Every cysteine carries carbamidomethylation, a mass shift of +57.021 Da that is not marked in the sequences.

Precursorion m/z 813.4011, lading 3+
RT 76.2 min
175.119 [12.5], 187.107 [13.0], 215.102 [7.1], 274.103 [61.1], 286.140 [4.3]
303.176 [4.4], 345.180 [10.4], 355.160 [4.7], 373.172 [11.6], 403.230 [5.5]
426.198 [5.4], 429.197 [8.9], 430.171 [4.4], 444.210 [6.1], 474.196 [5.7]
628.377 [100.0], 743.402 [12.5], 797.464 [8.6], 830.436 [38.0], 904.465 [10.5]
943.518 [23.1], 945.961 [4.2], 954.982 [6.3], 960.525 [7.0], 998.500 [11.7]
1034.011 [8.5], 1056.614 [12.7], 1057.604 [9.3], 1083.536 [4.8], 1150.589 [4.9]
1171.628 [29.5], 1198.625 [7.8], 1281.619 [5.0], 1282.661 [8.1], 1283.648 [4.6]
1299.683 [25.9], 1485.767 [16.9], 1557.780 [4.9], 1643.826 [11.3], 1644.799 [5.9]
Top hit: SADVASTYSAWQDLISDPKLDR, 0.99
Theoretical neutral mass: 2437.1761 Da
Precursor neutral mass: 2437.181 Da
Order not shown by the fragments: S1-D3, S6-Y8, S9-A10, P18-K19, L20-D21
Peak annotations: 175.119 (y1), 403.230 (y3), 628.377 (y5), 743.402 (y6), 830.436 (y7), 943.518 (y8), 1056.614 (y9), 1171.628 (y10), 1299.683 (y11), 1485.767 (y12), 1643.826 (y14), 274.103 (b3), 373.172 (b4), 444.210 (b5), 1282.661 (y11-NH3), 945.961 (y16-NH3 2+), 355.160 (b4-H2O), 426.198 (b5-H2O), 187.107 (DV-CO internal), 215.102 (DV internal), 286.140 (ADV internal), 430.171 (WQD internal)

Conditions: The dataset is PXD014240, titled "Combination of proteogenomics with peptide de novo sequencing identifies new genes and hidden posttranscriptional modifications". The origin of the sample is Sordaria macrospora. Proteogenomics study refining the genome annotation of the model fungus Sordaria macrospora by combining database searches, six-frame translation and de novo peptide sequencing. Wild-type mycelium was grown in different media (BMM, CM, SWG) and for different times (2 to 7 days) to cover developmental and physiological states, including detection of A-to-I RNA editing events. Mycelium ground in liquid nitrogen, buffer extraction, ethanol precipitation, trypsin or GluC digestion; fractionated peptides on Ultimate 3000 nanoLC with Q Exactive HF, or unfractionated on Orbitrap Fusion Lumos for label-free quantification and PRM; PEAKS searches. The sample: strain: R19027 (wild type); genotype: wild type; genome: PRJNA391581; material: mycelium; time: 7 days; medium: BMM liquid medium; method: trypsin digestion, pH 8. Enzymatic digestion was performed using trypsin.